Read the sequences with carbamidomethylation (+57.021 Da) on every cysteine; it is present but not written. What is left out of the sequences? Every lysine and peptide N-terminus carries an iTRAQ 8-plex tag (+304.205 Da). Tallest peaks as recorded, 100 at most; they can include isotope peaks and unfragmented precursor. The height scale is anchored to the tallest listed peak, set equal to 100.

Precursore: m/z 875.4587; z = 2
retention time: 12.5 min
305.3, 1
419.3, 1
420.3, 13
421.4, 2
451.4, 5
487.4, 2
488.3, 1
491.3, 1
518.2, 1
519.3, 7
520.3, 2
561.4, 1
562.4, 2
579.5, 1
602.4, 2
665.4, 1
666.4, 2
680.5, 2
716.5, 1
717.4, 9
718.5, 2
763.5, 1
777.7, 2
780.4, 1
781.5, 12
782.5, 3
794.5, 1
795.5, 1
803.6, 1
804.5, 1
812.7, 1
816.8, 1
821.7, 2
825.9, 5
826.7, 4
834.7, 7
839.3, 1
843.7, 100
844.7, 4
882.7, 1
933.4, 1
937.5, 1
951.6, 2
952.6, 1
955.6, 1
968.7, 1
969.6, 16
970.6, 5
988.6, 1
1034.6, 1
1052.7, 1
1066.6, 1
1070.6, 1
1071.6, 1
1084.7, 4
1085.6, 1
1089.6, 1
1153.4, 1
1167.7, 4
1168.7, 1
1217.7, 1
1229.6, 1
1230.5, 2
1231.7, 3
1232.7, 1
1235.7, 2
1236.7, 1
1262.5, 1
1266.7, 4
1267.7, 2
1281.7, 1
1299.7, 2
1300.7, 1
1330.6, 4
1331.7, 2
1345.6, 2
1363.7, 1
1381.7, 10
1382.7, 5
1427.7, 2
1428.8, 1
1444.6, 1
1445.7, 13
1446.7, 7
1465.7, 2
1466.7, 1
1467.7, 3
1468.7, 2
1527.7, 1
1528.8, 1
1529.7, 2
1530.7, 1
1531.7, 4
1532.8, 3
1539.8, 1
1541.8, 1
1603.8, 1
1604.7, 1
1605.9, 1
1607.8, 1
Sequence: DVM[+15.9949]DSTTTQK
Conf.: 99%
PTMs: oxidation on M3; Chemical formula: C58[13C]14H124N18[15N]2O27S; Error: -2.7 ppm; Matched intensity: 22%; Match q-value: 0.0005; Protein match: Pre-mRNA-processing-splicing factor 8 (Prpf8, G3V6H2); Protein positions: 1650-1659; Neutral mass: 1748.903 Da; Stretches of unproven order: S5-T7, T8-Q9
Fragment ions:
b1 420.3
b1 isotope 421.4
y1 451.4
b2 519.3
b2 isotope 520.3
y3 680.5
y4 or b4 781.5
y6 969.6
y6 isotope 970.6
y7 1084.7
y7 isotope 1085.6
y8 1231.7
y8 isotope 1232.7
y9 1330.6
y9 isotope 1331.7

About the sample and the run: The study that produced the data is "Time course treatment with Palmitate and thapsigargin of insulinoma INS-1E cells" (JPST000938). The sample under study is from Rattus rattus. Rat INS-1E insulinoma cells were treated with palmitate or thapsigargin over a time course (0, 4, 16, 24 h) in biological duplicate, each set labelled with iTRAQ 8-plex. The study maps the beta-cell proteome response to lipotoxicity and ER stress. The sample: material: INS-1E insulinoma cells; strain: INS-1E. Enzyme used for proteolysis: trypsin. Instrument and fragmentation method: LTQ Orbitrap Velos, CID. Fragment m/z values are accurate only to about 0.5.